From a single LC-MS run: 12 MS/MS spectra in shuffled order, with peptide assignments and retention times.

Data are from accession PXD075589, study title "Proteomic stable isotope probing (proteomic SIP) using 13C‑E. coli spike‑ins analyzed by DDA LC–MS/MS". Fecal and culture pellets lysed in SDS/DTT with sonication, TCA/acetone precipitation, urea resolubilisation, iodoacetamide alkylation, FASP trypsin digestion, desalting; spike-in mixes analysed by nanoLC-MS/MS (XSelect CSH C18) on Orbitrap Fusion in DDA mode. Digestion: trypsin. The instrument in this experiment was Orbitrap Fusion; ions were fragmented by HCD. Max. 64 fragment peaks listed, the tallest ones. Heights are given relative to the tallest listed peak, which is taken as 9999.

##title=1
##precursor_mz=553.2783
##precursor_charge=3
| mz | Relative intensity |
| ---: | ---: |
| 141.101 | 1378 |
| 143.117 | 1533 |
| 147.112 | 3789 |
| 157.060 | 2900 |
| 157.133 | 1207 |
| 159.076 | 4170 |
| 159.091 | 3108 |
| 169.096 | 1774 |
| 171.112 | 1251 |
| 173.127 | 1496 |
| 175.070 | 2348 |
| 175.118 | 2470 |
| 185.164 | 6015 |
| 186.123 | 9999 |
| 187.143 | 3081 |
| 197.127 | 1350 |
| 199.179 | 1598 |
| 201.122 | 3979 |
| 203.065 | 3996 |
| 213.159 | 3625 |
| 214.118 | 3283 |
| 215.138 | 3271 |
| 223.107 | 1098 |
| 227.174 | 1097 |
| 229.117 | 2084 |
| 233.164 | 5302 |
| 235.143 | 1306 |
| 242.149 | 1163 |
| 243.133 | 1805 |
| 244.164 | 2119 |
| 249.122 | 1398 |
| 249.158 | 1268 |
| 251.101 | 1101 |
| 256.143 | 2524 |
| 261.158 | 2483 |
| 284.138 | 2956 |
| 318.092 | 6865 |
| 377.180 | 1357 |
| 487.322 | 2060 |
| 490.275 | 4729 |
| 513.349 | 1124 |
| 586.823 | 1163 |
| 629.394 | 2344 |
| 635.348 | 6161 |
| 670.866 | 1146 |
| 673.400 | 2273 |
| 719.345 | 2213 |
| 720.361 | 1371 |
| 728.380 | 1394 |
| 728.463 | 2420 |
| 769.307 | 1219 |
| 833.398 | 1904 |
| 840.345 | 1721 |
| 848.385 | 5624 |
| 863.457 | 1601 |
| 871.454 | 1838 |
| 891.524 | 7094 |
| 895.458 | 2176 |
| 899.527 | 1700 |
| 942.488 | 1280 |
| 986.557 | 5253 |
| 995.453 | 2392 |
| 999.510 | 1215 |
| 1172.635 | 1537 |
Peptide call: SDDAPWSGTLDRPLK
Estimated confidence: 99%
What each peak is: 147.112 = y1, 159.091 = Imm-W, 175.070 = a2, 203.065 = b2, 318.092 = b3, 513.349 = y4, 586.823 = y10²⁺, 635.348 = y11²⁺, 670.866 = y12²⁺, 728.380 = y13²⁺, 899.527 = y8, 986.557 = y9, 1172.635 = y10
Eluted at 41.6 min

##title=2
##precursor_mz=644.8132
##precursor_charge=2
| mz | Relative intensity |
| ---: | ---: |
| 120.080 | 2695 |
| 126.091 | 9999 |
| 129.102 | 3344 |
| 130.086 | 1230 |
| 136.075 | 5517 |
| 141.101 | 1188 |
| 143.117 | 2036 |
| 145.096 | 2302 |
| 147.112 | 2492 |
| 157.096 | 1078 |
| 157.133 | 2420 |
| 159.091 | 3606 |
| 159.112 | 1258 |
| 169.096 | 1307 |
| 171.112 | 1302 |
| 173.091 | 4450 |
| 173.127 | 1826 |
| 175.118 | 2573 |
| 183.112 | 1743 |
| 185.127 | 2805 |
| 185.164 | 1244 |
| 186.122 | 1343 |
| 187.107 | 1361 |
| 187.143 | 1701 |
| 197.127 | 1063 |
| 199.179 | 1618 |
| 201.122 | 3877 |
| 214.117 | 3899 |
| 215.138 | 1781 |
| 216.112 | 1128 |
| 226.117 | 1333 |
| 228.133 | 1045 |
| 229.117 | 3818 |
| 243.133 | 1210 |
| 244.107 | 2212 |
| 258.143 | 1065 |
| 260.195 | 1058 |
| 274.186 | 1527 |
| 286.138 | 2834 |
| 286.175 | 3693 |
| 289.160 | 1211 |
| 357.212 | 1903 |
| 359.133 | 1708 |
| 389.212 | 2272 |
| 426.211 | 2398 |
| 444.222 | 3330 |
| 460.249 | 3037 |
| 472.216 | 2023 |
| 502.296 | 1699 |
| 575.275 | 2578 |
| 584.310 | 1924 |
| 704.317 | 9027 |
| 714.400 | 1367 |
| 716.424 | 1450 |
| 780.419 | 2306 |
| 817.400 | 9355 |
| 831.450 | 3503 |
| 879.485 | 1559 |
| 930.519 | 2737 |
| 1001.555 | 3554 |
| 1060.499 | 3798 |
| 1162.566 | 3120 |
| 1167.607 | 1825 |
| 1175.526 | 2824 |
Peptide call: IDGWIEDGEVR
Estimated confidence: 99%
What each peak is: 159.091 = Imm-W, 175.118 = y1, 201.122 = a2, 229.117 = b2, 258.143 = a3, 274.186 = y2, 286.138 = b3, 359.133 = internal DGW, 444.222 = a4, 460.249 = y4, 472.216 = b4, 575.275 = y5, 704.317 = y6, 817.400 = y7, 1060.499 = y9, 1175.526 = y10
Eluted at 42.0 min

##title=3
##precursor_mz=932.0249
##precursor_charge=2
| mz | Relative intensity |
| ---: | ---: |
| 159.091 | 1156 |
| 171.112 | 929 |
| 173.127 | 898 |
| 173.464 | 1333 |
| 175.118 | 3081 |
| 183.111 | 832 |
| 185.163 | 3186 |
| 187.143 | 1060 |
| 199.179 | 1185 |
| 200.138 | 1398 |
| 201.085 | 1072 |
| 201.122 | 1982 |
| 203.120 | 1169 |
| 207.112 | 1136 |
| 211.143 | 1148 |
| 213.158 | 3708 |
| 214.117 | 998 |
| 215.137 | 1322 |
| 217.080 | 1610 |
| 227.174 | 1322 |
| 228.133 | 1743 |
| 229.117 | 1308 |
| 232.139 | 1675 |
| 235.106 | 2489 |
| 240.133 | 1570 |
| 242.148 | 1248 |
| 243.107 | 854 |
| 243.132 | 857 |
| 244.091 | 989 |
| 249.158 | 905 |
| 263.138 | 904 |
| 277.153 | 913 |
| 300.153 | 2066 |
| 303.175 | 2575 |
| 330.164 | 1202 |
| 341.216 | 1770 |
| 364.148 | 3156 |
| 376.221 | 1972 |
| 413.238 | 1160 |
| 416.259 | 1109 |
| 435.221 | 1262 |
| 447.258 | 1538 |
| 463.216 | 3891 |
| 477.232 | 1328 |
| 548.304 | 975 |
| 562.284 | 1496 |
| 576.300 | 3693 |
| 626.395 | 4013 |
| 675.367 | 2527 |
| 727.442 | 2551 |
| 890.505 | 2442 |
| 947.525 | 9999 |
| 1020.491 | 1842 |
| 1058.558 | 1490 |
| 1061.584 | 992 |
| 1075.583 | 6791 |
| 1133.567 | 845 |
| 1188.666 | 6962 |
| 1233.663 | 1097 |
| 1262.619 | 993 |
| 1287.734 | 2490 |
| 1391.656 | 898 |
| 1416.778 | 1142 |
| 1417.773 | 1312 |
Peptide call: IVYAEVLQGYTPIIGAR
Estimated confidence: 99%
What each peak is: 171.112 = internal IG, 175.118 = y1, 185.163 = a2, 199.179 = internal II-CO, 201.085 = internal AE, 201.122 = internal EV-CO, 207.112 = internal YA-CO, 211.143 = internal PI, 213.158 = b2, 227.174 = internal II, 229.117 = internal EV, 235.106 = internal YA, 242.148 = internal LQ, 263.138 = internal VY, 300.153 = internal AEV, 303.175 = y3, 341.216 = internal VLQ, 364.148 = internal YAE, 376.221 = b3, 413.238 = internal AEVL, 416.259 = y4, 447.258 = b4, 463.216 = internal VYAE, 548.304 = a5, 576.300 = b5, 626.395 = y6, 675.367 = b6, 727.442 = y7, 890.505 = y8, 947.525 = y9, 1058.558 = y10-NH3, 1075.583 = y10, 1188.666 = y11, 1287.734 = y12, 1416.778 = y13, 1417.773 = y13 13C
Eluted at 72.4 min

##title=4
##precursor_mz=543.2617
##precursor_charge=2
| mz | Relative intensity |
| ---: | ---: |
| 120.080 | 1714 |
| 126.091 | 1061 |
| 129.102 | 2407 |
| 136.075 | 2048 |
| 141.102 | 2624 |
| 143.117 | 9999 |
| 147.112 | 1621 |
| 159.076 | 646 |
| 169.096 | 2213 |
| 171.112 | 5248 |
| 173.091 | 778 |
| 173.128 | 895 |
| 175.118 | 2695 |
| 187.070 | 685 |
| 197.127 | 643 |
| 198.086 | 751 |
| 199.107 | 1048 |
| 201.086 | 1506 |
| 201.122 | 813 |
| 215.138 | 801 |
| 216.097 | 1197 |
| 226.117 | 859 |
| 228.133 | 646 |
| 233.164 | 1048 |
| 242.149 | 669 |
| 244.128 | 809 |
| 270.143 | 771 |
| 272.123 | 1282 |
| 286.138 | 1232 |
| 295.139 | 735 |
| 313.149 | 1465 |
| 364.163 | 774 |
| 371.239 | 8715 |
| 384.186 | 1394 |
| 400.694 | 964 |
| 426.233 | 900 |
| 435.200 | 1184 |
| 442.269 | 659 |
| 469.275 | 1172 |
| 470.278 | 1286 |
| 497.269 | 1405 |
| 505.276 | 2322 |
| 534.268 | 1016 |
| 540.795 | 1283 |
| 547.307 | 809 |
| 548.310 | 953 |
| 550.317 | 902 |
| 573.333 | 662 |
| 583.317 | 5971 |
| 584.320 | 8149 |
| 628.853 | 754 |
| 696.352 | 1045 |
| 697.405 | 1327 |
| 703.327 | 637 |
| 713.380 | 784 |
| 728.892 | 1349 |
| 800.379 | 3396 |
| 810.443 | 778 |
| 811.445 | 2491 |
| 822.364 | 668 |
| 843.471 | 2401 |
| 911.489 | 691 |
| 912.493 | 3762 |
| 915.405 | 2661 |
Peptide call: AVDPTEYYK
Estimated confidence: 95%
What each peak is: 129.102 = y1-H2O, 136.075 = Imm-Y, 143.117 = a2, 147.112 = y1, 171.112 = b2, 286.138 = b3, 400.694 = y6²⁺, 703.327 = y5, 800.379 = y6, 915.405 = y7
Eluted at 25.5 min

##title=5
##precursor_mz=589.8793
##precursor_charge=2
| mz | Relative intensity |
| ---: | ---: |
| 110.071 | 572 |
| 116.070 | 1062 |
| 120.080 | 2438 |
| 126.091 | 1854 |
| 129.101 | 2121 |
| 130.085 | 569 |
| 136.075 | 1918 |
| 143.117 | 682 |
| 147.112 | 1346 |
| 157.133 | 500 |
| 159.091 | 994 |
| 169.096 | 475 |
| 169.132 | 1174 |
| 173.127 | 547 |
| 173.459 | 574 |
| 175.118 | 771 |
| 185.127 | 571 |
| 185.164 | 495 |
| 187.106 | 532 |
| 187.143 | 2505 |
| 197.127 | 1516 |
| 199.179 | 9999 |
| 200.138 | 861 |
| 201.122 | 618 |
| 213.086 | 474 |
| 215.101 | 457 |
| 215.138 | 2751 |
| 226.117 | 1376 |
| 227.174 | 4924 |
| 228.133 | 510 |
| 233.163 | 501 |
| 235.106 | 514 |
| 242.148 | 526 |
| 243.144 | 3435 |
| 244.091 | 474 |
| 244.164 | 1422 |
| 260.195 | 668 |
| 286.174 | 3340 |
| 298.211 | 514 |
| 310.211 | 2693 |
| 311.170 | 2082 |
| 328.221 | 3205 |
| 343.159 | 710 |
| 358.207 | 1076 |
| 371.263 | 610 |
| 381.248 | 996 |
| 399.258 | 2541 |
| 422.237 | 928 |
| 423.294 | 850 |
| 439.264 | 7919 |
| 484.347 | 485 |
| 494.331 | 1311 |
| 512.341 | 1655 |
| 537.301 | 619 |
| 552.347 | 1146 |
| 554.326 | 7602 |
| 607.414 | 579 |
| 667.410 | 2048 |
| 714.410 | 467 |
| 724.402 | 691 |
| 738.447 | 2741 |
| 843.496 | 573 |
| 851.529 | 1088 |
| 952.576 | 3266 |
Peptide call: LITLAIPVNKP
Estimated confidence: 99%
What each peak is: 116.070 = y1, 157.133 = internal LA-CO, 169.132 = internal PV-CO, 185.127 = internal LA, 187.143 = internal IT-CO, 197.127 = internal PV, 199.179 = a2, 215.138 = internal IT, 227.174 = b2, 243.144 = internal NK, 244.164 = y2, 286.174 = internal TLA, 298.211 = internal LAI, 310.211 = b3-H2O, 311.170 = internal PVN, 328.221 = b3, 358.207 = y3, 381.248 = internal AIPV, 399.258 = internal ITLA, 423.294 = b4-H2O, 439.264 = y4-H2O, 484.347 = a5, 494.331 = b5-H2O, 512.341 = b5, 537.301 = y5-NH3, 554.326 = y5, 607.414 = b6-H2O, 667.410 = y6, 738.447 = y7, 851.529 = y8, 952.576 = y9
Eluted at 54.1 min

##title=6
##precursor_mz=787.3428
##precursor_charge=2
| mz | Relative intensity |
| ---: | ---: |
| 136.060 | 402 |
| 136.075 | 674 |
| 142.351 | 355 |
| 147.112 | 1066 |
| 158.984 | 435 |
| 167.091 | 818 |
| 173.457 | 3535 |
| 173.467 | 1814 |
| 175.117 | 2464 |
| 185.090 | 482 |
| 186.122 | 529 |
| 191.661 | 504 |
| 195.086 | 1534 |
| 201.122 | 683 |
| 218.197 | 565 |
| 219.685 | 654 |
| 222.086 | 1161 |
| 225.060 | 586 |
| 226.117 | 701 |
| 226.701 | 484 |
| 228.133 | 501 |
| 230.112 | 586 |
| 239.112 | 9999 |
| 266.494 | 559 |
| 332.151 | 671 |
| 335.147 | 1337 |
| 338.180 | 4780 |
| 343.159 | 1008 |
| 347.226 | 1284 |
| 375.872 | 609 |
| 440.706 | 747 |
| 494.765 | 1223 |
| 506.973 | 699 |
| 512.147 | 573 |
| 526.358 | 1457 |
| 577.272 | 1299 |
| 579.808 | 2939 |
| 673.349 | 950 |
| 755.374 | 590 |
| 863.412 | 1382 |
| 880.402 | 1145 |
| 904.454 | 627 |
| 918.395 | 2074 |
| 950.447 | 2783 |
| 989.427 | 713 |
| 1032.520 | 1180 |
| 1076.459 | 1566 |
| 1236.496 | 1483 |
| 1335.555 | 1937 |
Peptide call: THVC(+57.02)SAPEDIEC(+57.02)R
Estimated confidence: 99%
What each peak is: 175.117 = y1, 239.112 = b2, 335.147 = y2, 338.180 = b3, 577.272 = y4, 918.395 = y7, 989.427 = y8, 1076.459 = y9, 1236.496 = y10, 1335.555 = y11
Eluted at 14.9 min

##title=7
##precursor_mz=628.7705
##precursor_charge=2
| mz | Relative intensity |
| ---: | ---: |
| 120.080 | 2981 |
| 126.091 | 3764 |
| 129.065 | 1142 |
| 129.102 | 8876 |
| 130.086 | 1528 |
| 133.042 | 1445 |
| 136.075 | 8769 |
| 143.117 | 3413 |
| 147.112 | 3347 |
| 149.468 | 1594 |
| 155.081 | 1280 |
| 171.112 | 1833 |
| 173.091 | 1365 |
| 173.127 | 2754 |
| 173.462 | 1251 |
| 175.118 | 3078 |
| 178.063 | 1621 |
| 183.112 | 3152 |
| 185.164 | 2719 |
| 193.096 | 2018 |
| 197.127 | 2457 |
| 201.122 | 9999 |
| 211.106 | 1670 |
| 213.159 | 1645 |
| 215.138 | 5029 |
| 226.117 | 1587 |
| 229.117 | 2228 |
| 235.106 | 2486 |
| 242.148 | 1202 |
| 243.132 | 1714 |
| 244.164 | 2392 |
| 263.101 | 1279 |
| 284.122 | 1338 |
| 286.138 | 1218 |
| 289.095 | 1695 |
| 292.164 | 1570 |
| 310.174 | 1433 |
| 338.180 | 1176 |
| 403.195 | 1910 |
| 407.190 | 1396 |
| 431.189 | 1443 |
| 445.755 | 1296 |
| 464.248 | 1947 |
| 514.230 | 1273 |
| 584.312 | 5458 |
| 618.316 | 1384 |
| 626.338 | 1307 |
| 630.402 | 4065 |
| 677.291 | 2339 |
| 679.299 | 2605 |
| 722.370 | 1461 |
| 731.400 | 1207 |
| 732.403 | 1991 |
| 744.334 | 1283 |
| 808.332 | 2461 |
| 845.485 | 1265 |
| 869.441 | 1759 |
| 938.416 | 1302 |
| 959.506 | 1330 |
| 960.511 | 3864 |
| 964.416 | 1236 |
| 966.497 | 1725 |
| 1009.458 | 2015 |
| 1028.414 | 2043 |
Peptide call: EVGYMYGM(+15.99)YK
Estimated confidence: 99%
What each peak is: 129.102 = y1-H2O, 130.086 = y1-NH3, 136.075 = Imm-Y, 147.112 = y1, 201.122 = a2, 211.106 = b2-H2O, 229.117 = b2, 286.138 = b3, 292.164 = y2-H2O, 310.174 = y2, 431.189 = b4-H2O, 514.230 = y4, 677.291 = y5, 744.334 = y6-CH4SO, 808.332 = y6, 964.416 = y8-CH4SO, 1028.414 = y8
Eluted at 29.0 min

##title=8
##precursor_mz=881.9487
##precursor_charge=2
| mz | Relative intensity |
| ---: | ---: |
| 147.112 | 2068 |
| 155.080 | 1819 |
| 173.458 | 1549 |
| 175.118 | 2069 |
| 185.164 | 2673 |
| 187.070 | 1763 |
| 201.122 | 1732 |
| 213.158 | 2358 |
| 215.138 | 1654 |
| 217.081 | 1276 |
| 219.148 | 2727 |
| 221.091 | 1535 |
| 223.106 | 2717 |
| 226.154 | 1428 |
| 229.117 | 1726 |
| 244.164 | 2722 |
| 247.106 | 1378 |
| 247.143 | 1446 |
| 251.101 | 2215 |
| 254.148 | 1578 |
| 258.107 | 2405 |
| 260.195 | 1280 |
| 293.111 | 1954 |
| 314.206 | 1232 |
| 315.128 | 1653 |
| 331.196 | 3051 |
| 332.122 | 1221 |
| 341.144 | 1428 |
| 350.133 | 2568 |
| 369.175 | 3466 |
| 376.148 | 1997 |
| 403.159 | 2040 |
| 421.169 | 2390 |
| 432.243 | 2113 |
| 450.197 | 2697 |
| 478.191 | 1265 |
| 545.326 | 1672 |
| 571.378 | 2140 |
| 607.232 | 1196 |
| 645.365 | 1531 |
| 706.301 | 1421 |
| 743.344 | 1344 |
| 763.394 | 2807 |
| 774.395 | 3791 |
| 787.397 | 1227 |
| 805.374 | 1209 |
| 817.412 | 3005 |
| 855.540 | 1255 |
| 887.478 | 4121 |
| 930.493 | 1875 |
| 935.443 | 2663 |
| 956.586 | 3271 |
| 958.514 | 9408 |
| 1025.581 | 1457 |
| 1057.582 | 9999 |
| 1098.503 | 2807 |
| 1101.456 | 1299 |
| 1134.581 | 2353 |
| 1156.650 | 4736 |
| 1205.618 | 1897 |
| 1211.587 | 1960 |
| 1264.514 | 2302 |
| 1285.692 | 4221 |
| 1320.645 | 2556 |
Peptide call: GAEGYEVVAINDLTSPK
Estimated confidence: 99%
What each peak is: 147.112 = y1, 226.154 = y2-H2O, 244.164 = y2, 258.107 = b3, 315.128 = b4, 331.196 = y3, 332.122 = internal EGY-H2O, 350.133 = internal EGY, 421.169 = internal AEGY, 432.243 = y4, 450.197 = a5, 478.191 = b5, 545.326 = y5, 607.232 = b6, 706.301 = b7, 774.395 = y7, 805.374 = b8, 887.478 = y8, 958.514 = y9, 1057.582 = y10, 1156.650 = y11, 1285.692 = y12
Eluted at 57.7 min

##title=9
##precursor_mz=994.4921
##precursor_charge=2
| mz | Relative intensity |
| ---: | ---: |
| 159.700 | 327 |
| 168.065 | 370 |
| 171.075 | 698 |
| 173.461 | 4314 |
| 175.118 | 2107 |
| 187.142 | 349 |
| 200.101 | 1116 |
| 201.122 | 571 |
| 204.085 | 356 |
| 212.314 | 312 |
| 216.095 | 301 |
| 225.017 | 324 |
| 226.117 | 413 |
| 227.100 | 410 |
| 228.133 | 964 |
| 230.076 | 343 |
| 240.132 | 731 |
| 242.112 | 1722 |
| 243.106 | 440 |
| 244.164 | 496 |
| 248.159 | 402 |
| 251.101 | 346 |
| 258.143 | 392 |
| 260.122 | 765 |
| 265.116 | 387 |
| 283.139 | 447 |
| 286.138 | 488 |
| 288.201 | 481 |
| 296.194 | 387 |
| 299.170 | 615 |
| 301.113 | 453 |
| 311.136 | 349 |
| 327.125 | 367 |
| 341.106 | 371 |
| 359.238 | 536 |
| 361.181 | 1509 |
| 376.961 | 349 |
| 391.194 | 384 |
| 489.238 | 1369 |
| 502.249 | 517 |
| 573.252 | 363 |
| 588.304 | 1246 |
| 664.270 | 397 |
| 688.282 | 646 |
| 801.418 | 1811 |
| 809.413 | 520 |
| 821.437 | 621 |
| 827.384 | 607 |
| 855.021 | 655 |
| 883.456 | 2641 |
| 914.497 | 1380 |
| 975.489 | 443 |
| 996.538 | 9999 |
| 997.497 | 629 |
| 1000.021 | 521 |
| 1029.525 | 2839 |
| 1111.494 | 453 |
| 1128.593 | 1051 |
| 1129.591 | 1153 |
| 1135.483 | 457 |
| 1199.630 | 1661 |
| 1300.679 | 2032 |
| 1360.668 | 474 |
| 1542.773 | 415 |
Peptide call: STAADNQTAVDINVVQGER
Estimated confidence: 99%
What each peak is: 171.075 = b2-H2O, 175.118 = y1, 242.112 = b3-H2O, 260.122 = b3, 286.138 = internal AVD, 301.113 = internal ADN, 361.181 = y3, 489.238 = y4, 588.304 = y5, 688.282 = b7, 801.418 = y7, 914.497 = y8, 1029.525 = y9, 1128.593 = y10, 1129.591 = y10 13C, 1199.630 = y11, 1300.679 = y12, 1542.773 = y14
Eluted at 36.7 min

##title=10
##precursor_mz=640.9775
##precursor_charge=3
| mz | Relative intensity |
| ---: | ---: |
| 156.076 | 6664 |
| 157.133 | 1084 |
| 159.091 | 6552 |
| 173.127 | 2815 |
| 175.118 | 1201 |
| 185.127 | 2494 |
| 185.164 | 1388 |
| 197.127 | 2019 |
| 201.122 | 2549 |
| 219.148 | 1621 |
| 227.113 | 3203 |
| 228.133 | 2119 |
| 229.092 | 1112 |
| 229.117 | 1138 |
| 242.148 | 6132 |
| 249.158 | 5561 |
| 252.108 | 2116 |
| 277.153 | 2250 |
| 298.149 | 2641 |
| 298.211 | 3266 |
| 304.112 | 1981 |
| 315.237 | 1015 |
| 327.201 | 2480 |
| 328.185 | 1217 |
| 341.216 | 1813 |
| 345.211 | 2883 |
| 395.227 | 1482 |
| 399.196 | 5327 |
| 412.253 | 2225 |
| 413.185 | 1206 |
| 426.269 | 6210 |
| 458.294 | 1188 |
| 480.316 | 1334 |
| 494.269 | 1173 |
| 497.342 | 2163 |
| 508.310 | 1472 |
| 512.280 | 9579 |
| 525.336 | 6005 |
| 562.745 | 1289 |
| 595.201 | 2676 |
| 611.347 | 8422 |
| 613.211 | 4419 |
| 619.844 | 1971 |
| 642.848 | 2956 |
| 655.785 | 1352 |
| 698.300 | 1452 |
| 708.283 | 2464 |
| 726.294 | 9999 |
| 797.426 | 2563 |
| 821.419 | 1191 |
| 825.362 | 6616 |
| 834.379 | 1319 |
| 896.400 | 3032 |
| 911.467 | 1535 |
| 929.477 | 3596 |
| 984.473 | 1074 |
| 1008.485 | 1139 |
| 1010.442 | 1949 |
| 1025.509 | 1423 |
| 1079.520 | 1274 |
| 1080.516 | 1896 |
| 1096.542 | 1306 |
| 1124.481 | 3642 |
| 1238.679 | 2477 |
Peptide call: HNC(+57.02)GGSLVANNWVLTAAH
Estimated confidence: 99%
What each peak is: 156.076 = y1, 159.091 = Imm-W, 173.127 = internal SL-CO, 201.122 = internal SL, 227.113 = y2, 229.092 = internal NN, 252.108 = b2, 298.149 = y3, 399.196 = y4, 413.185 = b8²⁺, 494.269 = y5-H2O, 512.280 = y5, 562.745 = b11²⁺, 595.201 = b6-H2O, 611.347 = y6, 613.211 = b6, 655.785 = b12²⁺, 698.300 = a7, 708.283 = b7-H2O, 726.294 = b7, 797.426 = y7, 825.362 = b8, 896.400 = b9, 911.467 = y8, 1008.485 = y9-NH3, 1010.442 = b10, 1025.509 = y9, 1079.520 = y10-NH3, 1096.542 = y10, 1124.481 = b11
Eluted at 46.7 min

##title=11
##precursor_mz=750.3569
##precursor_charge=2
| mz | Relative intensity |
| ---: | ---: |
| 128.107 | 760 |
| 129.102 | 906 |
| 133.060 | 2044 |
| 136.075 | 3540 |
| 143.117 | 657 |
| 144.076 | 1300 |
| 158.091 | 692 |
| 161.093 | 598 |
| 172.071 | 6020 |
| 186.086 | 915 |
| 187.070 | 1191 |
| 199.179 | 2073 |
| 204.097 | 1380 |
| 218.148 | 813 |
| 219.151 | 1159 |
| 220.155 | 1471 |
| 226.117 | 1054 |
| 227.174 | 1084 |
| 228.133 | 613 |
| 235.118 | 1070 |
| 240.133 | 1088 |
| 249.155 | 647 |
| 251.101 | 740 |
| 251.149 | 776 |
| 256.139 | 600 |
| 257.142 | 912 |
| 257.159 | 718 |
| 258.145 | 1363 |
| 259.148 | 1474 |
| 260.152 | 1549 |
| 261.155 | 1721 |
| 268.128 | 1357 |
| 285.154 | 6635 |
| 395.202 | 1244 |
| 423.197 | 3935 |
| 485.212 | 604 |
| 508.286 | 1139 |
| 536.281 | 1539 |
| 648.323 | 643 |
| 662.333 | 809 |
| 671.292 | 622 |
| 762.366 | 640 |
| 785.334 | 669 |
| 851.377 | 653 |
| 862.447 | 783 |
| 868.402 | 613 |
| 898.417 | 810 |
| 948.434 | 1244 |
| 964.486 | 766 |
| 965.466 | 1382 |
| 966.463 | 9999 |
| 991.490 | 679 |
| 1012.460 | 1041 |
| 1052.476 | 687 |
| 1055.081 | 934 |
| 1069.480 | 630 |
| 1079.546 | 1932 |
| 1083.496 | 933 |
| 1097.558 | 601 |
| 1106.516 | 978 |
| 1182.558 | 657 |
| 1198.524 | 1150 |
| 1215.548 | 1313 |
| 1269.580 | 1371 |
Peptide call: NGIYSPHWNLNAN
Estimated confidence: 99%
What each peak is: 133.060 = y1, 136.075 = Imm-Y, 144.076 = a2, 172.071 = b2, 186.086 = y2-H2O, 187.070 = y2-NH3, 204.097 = y2, 257.159 = a3, 268.128 = b3-NH3, 285.154 = b3, 485.212 = internal YSPH, 648.323 = internal PHWNL, 762.366 = internal PHWNLN, 851.377 = y7-NH3, 868.402 = y7, 948.434 = y8-NH3, 1052.476 = y9, 1069.480 = b9, 1182.558 = b10, 1198.524 = y10-NH3, 1215.548 = y10
Eluted at 45.7 min

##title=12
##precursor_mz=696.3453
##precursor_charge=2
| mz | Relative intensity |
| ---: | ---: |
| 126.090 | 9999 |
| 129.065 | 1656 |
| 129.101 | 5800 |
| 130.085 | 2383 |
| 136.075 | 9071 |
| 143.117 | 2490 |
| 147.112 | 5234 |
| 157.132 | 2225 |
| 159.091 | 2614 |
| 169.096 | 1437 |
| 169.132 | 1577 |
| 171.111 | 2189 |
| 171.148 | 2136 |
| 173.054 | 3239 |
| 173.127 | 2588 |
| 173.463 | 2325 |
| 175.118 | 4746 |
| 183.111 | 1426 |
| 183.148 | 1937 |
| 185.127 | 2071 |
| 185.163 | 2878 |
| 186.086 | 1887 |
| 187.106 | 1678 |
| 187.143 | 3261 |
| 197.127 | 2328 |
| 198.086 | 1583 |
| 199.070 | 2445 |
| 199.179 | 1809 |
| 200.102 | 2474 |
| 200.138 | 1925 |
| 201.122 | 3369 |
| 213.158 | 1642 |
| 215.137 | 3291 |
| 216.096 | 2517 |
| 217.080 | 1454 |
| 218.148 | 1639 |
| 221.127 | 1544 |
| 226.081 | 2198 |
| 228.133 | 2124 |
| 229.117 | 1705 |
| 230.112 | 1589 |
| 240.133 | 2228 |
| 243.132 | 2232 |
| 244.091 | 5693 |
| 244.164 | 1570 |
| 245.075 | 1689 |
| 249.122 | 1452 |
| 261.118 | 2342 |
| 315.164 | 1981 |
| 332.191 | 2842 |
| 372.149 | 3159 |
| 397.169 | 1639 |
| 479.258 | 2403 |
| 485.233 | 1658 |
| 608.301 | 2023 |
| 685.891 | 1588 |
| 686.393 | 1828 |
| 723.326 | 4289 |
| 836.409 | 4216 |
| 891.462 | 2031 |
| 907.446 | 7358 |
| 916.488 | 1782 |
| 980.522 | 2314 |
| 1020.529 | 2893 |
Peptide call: N(+0.98)GAQLAIDEFNAK
Estimated confidence: 98%
What each peak is: 129.101 = y1-H2O, 130.085 = y1-NH3, 147.112 = y1, 173.054 = b2, 200.138 = y2-H2O, 201.122 = y2-NH3, 216.096 = a3, 218.148 = y2, 226.081 = b3-H2O, 244.091 = b3, 315.164 = y3-NH3, 332.191 = y3, 372.149 = b4, 479.258 = y4, 485.233 = b5, 608.301 = y5, 723.326 = y6, 836.409 = y7, 907.446 = y8, 1020.529 = y9
Eluted at 52.9 min